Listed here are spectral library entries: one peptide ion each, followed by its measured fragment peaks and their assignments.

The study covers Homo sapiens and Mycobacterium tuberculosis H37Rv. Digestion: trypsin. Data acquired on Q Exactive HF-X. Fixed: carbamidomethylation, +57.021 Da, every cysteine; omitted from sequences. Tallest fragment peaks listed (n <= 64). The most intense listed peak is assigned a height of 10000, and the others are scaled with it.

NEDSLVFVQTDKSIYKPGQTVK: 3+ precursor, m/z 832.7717
101.07|730 <imm Q>
102.06|1480 <imm E>
110.07|1688
120.08|1934 <imm F>
129.10|3545 <y1-H2O>
130.09|1328 <y1-NH3>
136.08|1876 <imm Y>
147.11|1882 <y1>
175.12|1112
185.16|820
199.07|1351
201.12|842 <int(SL)>
211.14|1375
216.10|4519 <a2>
219.15|778 <int(VF-CO)>
226.08|2313 <b2-H2O>
227.07|801 <b2-NH3>
244.09|4527 <b2>
244.17|988
247.14|1286 <int(VF)>
249.10|1331
260.20|1040
298.14|1007 <int(DSL-H2O)>
316.15|1005 <int(DSL)>
324.23|1466
342.09|837 <b3-NH3>
359.12|1674 <b3>
362.18|3586
415.22|914 <int(DSLV)>
428.14|1945 <b4-H2O>
429.12|870 <b4-NH3>
446.15|1692 <b4>
459.23|961
460.24|1082
470.33|7626
471.34|10000
541.23|1243 <b5-H2O>
544.32|967
545.33|2066
559.24|843 <b5>
572.32|3408
573.32|8939
584.42|982
611.35|762 <y6-H2O>
629.36|6652 <y6>
658.41|1614
686.41|4141
732.91|923 <y13(2+)>
757.46|1544 <y7>
787.93|872 <y14-H2O(2+)>
788.43|1634 <y14-NH3(2+)>
796.94|1759 <y14(2+)>
846.47|2025 <y15(2+)>
920.00|6138 <y16(2+)>
920.51|8693 <y16(2+) 13C>
969.54|4817 <y17(2+)>
1026.08|1322 <y18(2+)>
1033.60|928 <y9>
1069.60|1850 <y19(2+)>
1120.64|1926 <y10>
1127.11|3378 <y20(2+)>
1196.63|948
1248.73|1021 <y11>
1464.81|915 <y13>
Reliability: 99%